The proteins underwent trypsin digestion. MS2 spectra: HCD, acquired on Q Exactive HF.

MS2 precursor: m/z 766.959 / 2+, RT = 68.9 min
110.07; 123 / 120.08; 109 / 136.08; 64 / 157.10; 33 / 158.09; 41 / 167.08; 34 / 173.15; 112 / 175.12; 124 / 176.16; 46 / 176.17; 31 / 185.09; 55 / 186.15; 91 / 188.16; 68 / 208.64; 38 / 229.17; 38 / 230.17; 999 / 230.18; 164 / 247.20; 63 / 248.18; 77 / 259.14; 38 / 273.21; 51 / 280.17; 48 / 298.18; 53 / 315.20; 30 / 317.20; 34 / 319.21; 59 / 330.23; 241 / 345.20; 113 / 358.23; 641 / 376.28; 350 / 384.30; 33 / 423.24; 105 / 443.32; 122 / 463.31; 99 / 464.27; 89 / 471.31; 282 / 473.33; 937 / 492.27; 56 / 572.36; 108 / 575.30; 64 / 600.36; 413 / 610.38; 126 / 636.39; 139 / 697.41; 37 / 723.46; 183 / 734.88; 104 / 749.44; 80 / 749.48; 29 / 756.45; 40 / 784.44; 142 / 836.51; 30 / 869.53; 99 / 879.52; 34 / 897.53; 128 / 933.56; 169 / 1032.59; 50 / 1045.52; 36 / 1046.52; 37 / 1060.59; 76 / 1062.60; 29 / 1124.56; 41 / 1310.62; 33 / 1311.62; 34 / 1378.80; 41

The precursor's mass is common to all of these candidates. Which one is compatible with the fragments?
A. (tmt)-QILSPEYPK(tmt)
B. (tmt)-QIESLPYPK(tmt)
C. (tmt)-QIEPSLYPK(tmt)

It is C, (tmt)-QIEPSLYPK(tmt). Totals of matched b and y ions: 8 for A, 10 for B and 14 for C.

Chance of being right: 99%
Fragment assignments: imm(Y) = 136.08 | int PS-CO = 157.10 | int PS-H2O = 167.08 | int PS = 185.09 | intact tag = 230.17 | int PSL-H2O = 280.17 | int PSL = 298.18 | a(1) = 330.23 | b(1) = 358.23 | y(1) = 376.28 | a(2) = 443.32 | b(2) = 471.31 | y(2) = 473.33 | a(3) = 572.36 | b(3) = 600.36 | y(3) = 636.39 | b(4) = 697.41 | y(4) = 749.48 | a(5) = 756.45 | b(5) = 784.44 | y(5) = 836.51 | a(6) = 869.53 | b(6)-H2O = 879.52 | b(6) = 897.53 | y(6) = 933.56 | a(7) = 1032.59 | b(7) = 1060.59 | y(7) = 1062.60